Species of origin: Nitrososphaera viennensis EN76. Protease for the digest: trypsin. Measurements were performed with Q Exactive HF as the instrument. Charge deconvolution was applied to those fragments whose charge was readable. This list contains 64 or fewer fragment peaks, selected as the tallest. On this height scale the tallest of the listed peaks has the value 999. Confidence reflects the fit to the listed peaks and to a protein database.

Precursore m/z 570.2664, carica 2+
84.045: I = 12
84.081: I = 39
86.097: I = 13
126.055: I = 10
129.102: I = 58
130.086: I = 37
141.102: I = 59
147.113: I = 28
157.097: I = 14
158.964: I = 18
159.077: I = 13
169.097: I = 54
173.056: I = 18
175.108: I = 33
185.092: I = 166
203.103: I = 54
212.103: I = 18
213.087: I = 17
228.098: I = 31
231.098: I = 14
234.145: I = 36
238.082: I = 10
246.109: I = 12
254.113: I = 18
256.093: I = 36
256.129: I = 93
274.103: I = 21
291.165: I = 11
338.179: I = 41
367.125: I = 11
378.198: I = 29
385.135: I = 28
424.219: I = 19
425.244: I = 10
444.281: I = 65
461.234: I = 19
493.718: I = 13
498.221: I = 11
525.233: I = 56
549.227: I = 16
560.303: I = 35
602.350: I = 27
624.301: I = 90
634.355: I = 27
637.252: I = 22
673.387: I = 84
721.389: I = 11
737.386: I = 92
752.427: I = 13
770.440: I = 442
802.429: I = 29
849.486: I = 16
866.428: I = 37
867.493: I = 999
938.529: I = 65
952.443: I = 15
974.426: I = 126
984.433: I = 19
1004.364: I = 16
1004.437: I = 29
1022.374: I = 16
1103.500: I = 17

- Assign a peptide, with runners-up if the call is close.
  DGTELVM(+15.99)SGSK
Chance of being right: 99%
Other possibilities: n/a

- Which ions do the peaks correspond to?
  84.045 = imm E-H2O, 84.081 = imm K-NH3, 86.097 = imm L/I, 129.102 = y1-H2O, 130.086 = y1-NH3, 147.113 = y1, 173.056 = b2, 234.145 = y2, 246.109 = a3, 254.113 = y5-H2O++, 256.093 = b3-H2O, 274.103 = b3, 291.165 = y3, 378.198 = y4, 385.135 = b4-H2O, 461.234 = y5-CH4SO, 498.221 = b5-H2O, 525.233 = y5, 560.303 = y6-CH4SO, 624.301 = y6, 673.387 = y7-CH4SO, 737.386 = y7, 802.429 = y8-CH4SO, 866.428 = y8

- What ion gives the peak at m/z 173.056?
  At m/z 173.056 the ion is b2, which denotes the first 2 residues (DG), charge 1+.

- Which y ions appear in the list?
  y1, y2, y3, y4, y5, y6, y7 and y8.

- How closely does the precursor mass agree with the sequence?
  The calculated m/z comes out at 570.2661, for an error of +0.6 ppm.